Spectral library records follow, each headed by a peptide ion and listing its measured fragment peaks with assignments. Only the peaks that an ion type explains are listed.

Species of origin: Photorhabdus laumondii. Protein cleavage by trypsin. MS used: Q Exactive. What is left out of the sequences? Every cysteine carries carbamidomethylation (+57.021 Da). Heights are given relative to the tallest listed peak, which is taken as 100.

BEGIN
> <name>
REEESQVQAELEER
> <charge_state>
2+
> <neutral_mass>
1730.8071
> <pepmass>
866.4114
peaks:
157.1089|5 y1-H2O
158.0921|4 y1-NH3
175.1193|43 y1
243.1342|1 int(EL)
269.1245|5 b2-NH3
286.1505|5 b2
287.1344|5 y2-NH3
304.1621|48 y2
398.1684|5 b3-NH3
415.1917|8 b3
416.1815|3 y3-NH3
433.2047|3 y3
529.2534|6 b9 2+
544.2377|14 b4
546.2888|17 y4
593.7665|2 b10 2+
675.3356|3 y5
746.3710|3 y6
759.3274|6 b6
857.4095|18 parent-H2O 2+
857.8998|100 parent-NH3 2+
874.4244|4 y7
973.4905|4 y8
986.4570|8 b8
987.4481|2 b8 isotope
1057.4889|4 b9
1058.4764|3 b9 isotope
1101.5682|3 y9
1158.5443|3 a10
1169.5155|3 b10-NH3
1186.5394|21 b10
1188.5856|13 y10
1299.6221|7 b11
1317.6270|8 y11
1400.6678|1 a12
1401.6890|2 a12 isotope
1411.6367|2 b12-NH3
1428.6622|31 b12
1446.6674|6 y12
1557.7048|21 b13
1575.7102|7 y13
END
Posterior probability: 0.99